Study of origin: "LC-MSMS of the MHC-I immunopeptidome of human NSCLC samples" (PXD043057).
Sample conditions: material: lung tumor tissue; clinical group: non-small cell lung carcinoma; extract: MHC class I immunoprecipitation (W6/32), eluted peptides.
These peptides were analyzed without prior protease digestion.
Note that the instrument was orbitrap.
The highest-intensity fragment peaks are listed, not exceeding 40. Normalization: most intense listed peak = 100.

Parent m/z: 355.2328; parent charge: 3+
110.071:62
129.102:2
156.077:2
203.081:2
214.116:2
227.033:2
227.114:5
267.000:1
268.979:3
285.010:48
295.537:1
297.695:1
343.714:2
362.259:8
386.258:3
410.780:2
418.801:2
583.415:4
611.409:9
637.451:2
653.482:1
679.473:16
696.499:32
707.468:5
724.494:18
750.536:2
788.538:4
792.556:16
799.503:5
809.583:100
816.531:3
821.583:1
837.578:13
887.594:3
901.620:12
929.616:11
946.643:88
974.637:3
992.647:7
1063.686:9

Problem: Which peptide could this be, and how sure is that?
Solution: RLKRGIIHA
Confidence in the match: 99%
Alternative assignments: none in contention

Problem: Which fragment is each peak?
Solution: [(809.58, "a7"), (946.64, "a8"), (110.07, "immonium H"), (696.50, "a6"), (724.49, "b6"), (837.58, "b7"), (611.41, "b5"), (1063.69, "precursor"), (227.11, "y2"), (707.47, "b6-NH3"), (583.42, "a5"), (974.64, "b8"), (410.78, "b7-NH3(2+)"), (297.70, "b5-NH3(2+)")]

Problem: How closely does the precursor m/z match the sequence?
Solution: Referenced to the computed m/z of 355.2331, the error is -0.8 ppm.

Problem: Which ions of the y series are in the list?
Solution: y2.

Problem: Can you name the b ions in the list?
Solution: b5, b6, b7 and b8.

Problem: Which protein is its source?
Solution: Cyclin-dependent kinase 2-associated protein 1 (CDK2AP1, O14519), residues 90 to 98; it is shared, with other genes numbering 1.